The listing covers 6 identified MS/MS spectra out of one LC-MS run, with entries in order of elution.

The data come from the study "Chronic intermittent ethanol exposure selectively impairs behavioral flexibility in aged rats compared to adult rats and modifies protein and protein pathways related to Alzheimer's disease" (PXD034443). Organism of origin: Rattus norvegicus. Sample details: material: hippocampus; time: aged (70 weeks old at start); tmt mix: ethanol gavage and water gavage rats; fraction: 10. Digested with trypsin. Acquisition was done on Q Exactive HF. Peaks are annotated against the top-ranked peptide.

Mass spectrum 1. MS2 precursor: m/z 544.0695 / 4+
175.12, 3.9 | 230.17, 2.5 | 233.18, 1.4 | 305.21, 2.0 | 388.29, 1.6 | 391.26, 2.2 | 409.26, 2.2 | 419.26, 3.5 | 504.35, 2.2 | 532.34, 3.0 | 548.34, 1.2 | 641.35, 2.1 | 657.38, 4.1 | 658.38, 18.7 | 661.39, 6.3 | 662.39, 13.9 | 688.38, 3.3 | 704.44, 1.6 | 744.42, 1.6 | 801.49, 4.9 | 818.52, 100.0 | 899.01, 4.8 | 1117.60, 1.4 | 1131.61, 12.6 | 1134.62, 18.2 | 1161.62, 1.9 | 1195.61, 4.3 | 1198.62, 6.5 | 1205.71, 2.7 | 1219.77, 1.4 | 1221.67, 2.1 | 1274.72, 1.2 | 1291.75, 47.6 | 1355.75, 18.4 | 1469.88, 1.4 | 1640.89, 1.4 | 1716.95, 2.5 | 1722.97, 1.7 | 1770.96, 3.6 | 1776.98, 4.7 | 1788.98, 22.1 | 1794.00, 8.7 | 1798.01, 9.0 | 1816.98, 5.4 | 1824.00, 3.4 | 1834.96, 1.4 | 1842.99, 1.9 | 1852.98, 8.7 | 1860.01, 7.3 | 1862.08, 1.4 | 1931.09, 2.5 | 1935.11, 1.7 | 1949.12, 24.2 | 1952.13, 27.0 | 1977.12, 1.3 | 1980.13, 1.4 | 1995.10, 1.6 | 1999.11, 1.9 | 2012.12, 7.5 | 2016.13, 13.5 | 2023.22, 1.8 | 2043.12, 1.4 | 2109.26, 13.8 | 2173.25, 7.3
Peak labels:
- y(1)+, 175.12
- intact tag, 305.21
- a(1)+, 391.26
- b(1)+, 419.26
- a(2)+, 504.35
- b(2)+, 532.34
- y(3)-NH3+, 704.44
- b(4)-CH4SO+, 744.42
- y(4)-NH3+, 801.49
- y(4)+, 818.52
- b(6)-CH4SO+, 1291.75
- b(6)+, 1355.75
- precursor+, 2173.25
Suggested sequence: (tmtpro)-NLM(ox)EK(tmtpro)DPNK(tmtpro)R
P(correct): 90%
Modified residues: a TMTpro tag on the N-terminus, oxidation on M3, a TMTpro tag on K5 and a TMTpro tag on K9 | Share of listed intensity explained: 40% | Protein's organism: Rattus norvegicus | Neutral mass: 2172.249 Da | Residues whose order the peaks leave open: M3-D6, P7-K9

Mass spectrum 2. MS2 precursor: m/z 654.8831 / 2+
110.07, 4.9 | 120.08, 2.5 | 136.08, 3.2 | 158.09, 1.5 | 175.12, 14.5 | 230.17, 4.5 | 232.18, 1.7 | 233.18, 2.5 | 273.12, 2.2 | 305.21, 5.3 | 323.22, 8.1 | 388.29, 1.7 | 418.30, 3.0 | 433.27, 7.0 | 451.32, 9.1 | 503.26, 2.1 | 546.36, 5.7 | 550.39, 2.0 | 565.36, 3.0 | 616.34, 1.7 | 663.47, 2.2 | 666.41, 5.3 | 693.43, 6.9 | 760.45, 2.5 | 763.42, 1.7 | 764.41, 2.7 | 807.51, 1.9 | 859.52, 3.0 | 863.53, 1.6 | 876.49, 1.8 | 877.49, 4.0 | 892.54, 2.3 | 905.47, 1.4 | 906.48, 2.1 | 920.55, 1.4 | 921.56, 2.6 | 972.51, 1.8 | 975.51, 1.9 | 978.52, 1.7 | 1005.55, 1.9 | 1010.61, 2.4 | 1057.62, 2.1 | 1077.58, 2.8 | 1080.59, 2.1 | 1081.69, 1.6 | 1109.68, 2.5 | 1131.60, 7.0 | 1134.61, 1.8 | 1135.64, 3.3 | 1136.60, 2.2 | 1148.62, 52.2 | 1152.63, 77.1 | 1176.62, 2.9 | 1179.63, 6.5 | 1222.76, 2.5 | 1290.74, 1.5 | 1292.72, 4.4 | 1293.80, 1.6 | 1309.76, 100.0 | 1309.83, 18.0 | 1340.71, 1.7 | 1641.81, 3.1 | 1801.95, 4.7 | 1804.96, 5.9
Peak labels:
- F immonium, 120.08
- y(1)-NH3+, 158.09
- y(1)+, 175.12
- y(2)-NH3+, 273.12
- intact tag, 305.21
- b(1)+, 433.27
- y(5)+, 503.26
- b(2)+, 546.36
- y(6)+, 616.34
- b(3)+, 693.43
- y(7)+, 763.42
- b(5)+, 863.53
- y(8)+, 876.49
- b(6)+, 920.55
Suggested sequence: (tmtpro)-QIFLGGVDR
P(correct): 90%
Modified residues: a TMTpro tag on the N-terminus | Share of listed intensity explained: 13% | Protein's organism: Rattus norvegicus | Neutral mass: 1307.752 Da | Residues whose order the peaks leave open: V7-D8

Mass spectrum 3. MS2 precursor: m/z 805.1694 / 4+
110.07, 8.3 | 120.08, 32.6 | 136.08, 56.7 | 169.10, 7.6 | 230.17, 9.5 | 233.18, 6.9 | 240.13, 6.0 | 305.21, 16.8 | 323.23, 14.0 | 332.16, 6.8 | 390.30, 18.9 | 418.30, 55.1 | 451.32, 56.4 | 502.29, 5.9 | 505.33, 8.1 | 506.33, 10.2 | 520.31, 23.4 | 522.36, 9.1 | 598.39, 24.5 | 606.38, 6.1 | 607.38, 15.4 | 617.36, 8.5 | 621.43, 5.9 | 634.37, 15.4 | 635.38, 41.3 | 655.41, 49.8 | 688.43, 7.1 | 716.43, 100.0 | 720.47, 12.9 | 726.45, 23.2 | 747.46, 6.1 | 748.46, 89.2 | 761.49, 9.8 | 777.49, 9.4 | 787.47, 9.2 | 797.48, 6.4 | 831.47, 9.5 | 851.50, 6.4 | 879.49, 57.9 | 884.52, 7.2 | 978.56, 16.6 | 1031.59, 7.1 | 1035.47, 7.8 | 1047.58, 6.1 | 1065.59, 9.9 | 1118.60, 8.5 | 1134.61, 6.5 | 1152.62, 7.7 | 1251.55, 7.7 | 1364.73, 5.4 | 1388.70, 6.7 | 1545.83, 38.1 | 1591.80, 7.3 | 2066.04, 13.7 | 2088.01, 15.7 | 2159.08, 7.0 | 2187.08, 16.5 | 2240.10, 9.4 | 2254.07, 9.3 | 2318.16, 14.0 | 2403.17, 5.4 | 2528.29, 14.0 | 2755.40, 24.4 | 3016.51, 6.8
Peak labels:
- H immonium, 110.07
- F immonium, 120.08
- Y immonium, 136.08
- intact tag, 305.21
- y(1)+, 451.32
- b(2)-H2O+, 502.29
- b(2)+, 520.31
- y(2)+, 598.39
- b(3)+, 617.36
- y(3)+, 655.41
- a(4)+, 688.43
- b(4)+, 716.43
- y(4)+, 726.45
- y(5)+, 797.48
- a(5)+, 851.50
- b(5)+, 879.49
- y(6)+, 884.52
- b(6)+, 978.56
- y(7)+, 1031.59
- b(7)-H2O+, 1047.58
- b(7)+, 1065.59
- b(8)-H2O+, 1134.61
- b(8)+, 1152.62
- y(16)+, 2066.04
- b(16)+, 2088.01
- a(17)+, 2159.08
- b(17)+, 2187.08
- y(18)+, 2240.10
- b(19)-H2O+, 2403.17
Suggested sequence: (tmtpro)-NTPVYVSSPTWENHNGVFSAAGFK(tmtpro)
P(correct): 99%
Modified residues: a TMTpro tag on the N-terminus and a TMTpro tag on K24 | Share of listed intensity explained: 54% | Protein's organism: Rattus norvegicus | Neutral mass: 3216.648 Da | Residues whose order the peaks leave open: N1-T2, P9-G16

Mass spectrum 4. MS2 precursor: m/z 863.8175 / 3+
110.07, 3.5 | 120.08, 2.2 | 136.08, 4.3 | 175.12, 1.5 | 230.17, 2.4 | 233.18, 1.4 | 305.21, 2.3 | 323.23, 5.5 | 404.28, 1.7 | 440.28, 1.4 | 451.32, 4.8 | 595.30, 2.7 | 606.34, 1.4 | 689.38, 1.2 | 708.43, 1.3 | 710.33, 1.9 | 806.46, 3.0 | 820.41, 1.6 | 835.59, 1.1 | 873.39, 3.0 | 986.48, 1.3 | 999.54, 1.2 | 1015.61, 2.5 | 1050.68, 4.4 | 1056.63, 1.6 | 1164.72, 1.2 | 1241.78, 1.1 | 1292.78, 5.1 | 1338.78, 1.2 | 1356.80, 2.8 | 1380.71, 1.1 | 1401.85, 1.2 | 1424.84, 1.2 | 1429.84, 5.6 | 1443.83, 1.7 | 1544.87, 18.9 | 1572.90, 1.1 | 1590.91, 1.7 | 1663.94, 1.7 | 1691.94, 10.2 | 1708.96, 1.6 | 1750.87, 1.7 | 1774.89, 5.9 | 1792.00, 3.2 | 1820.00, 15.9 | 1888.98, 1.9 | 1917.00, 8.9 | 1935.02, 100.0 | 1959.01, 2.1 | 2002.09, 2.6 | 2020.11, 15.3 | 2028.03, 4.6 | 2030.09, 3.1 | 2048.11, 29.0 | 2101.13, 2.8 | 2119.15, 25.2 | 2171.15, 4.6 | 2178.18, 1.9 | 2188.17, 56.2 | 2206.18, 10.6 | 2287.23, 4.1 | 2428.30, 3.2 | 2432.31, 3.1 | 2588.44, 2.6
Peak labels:
- F immonium, 120.08
- Y immonium, 136.08
- intact tag, 305.21
- a(1)+, 440.28
- y(1)+, 451.32
- y(3)+, 708.43
- y(5)+, 999.54
- b(3)+, 1015.61
- b(5)+, 1241.78
- b(6)+, 1356.80
- b(7)+, 1443.83
- b(8)-H2O+, 1572.90
- b(8)+, 1590.91
Suggested sequence: (tmtpro)-YK(tmtpro)DIIDSFYQEQK(tmtpro)
P(correct): 90%
Modified residues: a TMTpro tag on the N-terminus, a TMTpro tag on K2 and a TMTpro tag on K13 | Share of listed intensity explained: 7% | Protein's organism: Rattus norvegicus | Neutral mass: 2588.431 Da | Residues whose order the peaks leave open: Y1-D3, Y9-Q10, E11-Q12

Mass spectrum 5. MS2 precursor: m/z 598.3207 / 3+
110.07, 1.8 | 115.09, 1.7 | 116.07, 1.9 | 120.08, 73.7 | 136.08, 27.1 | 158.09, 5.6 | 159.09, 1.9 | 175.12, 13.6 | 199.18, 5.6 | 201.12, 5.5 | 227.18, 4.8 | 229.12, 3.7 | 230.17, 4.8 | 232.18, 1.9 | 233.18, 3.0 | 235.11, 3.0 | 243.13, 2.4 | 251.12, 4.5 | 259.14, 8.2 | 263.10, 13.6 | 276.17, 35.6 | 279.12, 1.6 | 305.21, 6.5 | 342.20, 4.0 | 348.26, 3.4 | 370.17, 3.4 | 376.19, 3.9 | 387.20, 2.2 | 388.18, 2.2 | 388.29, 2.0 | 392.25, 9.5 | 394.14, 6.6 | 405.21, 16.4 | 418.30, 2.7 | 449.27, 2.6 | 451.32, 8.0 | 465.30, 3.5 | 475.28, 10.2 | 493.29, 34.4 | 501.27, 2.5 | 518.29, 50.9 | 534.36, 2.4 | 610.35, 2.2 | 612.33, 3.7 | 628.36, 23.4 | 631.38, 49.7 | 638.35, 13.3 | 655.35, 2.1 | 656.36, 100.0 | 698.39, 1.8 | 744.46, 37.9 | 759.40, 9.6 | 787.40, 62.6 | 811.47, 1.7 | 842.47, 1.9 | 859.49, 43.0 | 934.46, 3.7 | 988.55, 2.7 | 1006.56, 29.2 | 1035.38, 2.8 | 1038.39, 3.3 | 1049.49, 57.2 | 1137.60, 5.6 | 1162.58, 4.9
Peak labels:
- F immonium, 120.08
- Y immonium, 136.08
- y(1)-NH3+, 158.09
- y(1)+, 175.12
- int. LL-CO, 199.18
- int. DL-CO, 201.12
- int. LL, 227.18
- int. DL, 229.12
- int. FD-CO, 235.11
- int. LE, 243.13
- int. MF-CO, 251.12
- y(2)-NH3+, 259.14
- int. FD, 263.10
- y(2)+, 276.17
- int. MF, 279.12
- intact tag, 305.21
- int. DLL, 342.20
- int. FDL, 376.19
- y(3)-H2O+, 387.20
- y(3)-NH3+, 388.18
- b(1)+, 392.25
- int. MFD, 394.14
- y(3)+, 405.21
- a(2)+, 465.30
- b(2)-H2O+, 475.28
- b(2)+, 493.29
- y(4)-NH3+, 501.27
- y(4)+, 518.29
- a(3)+, 628.36
- y(5)+, 631.38
- b(3)-H2O+, 638.35
- b(3)+, 656.36
- y(6)+, 744.46
- a(4)+, 759.40
- b(4)+, 787.40
- y(7)-NH3+, 842.47
- y(7)+, 859.49
- b(5)+, 934.46
- y(8)-H2O+, 988.55
- y(8)+, 1006.56
- b(6)+, 1049.49
- y(9)+, 1137.60
- b(7)+, 1162.58
Suggested sequence: (tmtpro)-STYMFDLLLETR
P(correct): 99%
Modified residues: a TMTpro tag on the N-terminus | Share of listed intensity explained: 93% | Neutral mass: 1791.940 Da | Residues whose order the peaks leave open: none

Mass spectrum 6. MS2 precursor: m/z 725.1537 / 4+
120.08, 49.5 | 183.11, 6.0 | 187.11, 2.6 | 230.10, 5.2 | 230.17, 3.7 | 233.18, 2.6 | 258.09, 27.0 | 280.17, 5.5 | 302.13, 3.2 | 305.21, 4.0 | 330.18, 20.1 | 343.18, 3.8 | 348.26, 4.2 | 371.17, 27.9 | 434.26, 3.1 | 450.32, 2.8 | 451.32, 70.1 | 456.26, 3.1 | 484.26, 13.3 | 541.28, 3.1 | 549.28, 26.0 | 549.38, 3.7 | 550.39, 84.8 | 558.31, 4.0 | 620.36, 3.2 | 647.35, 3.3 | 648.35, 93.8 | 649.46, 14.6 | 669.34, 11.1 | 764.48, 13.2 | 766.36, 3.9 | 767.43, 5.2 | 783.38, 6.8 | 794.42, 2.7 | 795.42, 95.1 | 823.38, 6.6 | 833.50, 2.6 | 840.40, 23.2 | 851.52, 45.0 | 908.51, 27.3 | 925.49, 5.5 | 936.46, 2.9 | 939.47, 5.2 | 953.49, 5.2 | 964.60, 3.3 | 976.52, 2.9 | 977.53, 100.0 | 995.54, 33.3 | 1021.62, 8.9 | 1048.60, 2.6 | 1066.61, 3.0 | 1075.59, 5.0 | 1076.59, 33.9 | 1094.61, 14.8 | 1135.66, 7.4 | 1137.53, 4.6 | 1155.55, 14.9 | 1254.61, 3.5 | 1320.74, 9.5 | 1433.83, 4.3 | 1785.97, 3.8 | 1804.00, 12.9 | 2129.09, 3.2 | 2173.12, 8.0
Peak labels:
- F immonium, 120.08
- int. SV, 187.11
- int. PC(cam)-CO, 230.10
- int. PC(cam), 258.09
- int. SDV, 302.13
- intact tag, 305.21
- int. PC(cam)I, 371.17
- b(1)+, 434.26
- y(1)+, 451.32
- int. PC(cam)IL, 484.26
- int. PC(cam)ILG, 541.28
- b(2)+, 549.28
- y(2)+, 550.39
- a(3)+, 620.36
- b(3)+, 648.35
- y(3)+, 649.46
- int. PC(cam)ILGQ, 669.34
- y(4)+, 764.48
- a(4)+, 767.43
- b(4)+, 795.42
- y(5)-H2O+, 833.50
- y(5)+, 851.52
- b(5)+, 908.51
- y(6)+, 964.60
- b(6)-H2O+, 977.53
- b(6)+, 995.54
- y(7)+, 1021.62
- a(7)+, 1066.61
- b(7)-H2O+, 1076.59
- b(7)+, 1094.61
- y(8)+, 1135.66
- y(10)+, 1320.74
- y(11)+, 1433.83
- y(14)-H2O+, 1785.97
- y(14)+, 1804.00
Suggested sequence: (tmtpro)-EDVFLSVPC(cam)ILGQNGISDVVK(tmtpro)
P(correct): 99%
Modified residues: a TMTpro tag on the N-terminus, carbamidomethylation on C9 and a TMTpro tag on K21 | Share of listed intensity explained: 84% | Neutral mass: 2896.586 Da | Residues whose order the peaks leave open: P8-I10, G12-Q13